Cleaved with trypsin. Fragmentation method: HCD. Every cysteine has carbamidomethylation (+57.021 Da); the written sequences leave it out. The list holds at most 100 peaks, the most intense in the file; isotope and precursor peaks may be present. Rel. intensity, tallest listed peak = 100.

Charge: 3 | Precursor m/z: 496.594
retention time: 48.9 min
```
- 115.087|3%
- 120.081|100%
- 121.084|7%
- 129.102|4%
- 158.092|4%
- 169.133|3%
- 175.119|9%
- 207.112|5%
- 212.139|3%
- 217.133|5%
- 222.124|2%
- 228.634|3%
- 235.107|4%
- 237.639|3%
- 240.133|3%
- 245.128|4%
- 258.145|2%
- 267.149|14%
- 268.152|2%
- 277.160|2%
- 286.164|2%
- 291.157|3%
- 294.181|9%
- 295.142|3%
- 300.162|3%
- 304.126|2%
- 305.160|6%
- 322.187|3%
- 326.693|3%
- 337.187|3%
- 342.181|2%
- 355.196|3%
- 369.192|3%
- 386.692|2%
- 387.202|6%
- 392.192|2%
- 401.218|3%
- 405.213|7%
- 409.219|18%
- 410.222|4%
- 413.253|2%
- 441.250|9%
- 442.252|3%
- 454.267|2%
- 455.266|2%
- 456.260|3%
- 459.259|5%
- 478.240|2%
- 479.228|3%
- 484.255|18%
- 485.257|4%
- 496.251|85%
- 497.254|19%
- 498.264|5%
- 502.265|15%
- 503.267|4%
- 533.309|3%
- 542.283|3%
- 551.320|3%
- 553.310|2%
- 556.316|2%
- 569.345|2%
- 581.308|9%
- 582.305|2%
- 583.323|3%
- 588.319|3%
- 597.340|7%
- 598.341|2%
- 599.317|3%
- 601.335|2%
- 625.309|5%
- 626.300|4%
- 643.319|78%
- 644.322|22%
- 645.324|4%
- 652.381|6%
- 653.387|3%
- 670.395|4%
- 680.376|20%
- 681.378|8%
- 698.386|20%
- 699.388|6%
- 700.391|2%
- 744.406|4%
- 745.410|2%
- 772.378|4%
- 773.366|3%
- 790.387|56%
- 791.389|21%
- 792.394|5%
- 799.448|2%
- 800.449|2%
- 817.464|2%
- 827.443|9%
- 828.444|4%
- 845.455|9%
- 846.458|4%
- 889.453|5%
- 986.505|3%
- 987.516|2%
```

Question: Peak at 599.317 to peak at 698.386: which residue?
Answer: The interval measures 99.069 and matches valine (V), residue mass 99.068.

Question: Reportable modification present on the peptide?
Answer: Nope.

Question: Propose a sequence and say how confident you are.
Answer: EKFPPVFFSSFR
Posterior probability: 0.99
Also possible: n/a

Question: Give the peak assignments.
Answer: 120.081 F immonium, 121.084 F immonium M+1, 158.092 y1-NH3, 175.119 y1, 207.112 internal FS-CO, 217.133 internal FP-CO, 235.107 internal FS, 240.133 b2-H2O, 245.128 internal FP, 258.145 b2, 267.149 internal FF-CO, 268.152 internal FF-CO M+1, 291.157 b5-H2O++, 294.181 internal PPV, 295.142 internal FF, 300.162 b5++, 305.160 y2-NH3, 322.187 y2, 342.181 internal FPP, 386.692 y6-H2O++, 387.202 b3-H2O, 392.192 y3-NH3, 405.213 b3, 409.219 y3, 410.222 y3 M+1, 441.250 internal FPPV, 442.252 internal FPPV M+1, 478.240 y4-H2O, 479.228 y4-NH3, 484.255 b4-H2O, 485.257 b4-H2O M+1, 502.265 b4, 503.267 b4 M+1, 542.283 y9++, 581.308 b5-H2O, 588.319 internal PPVFF, 599.317 b5, 625.309 y5-H2O, 643.319 y5, 644.322 y5 M+1, 645.324 y5 M+2, 670.395 a6, 680.376 b6-H2O, 681.378 b6-H2O M+1, 698.386 b6, 699.388 b6 M+1, 700.391 b6 M+2, 772.378 y6-H2O, 773.366 y6-NH3, 790.387 y6, 791.389 y6 M+1, 792.394 y6 M+2, 817.464 a7, 827.443 b7-H2O, 828.444 b7-H2O M+1, 845.455 b7, 846.458 b7 M+1, 889.453 y7, 986.505 y8, 987.516 y8 M+1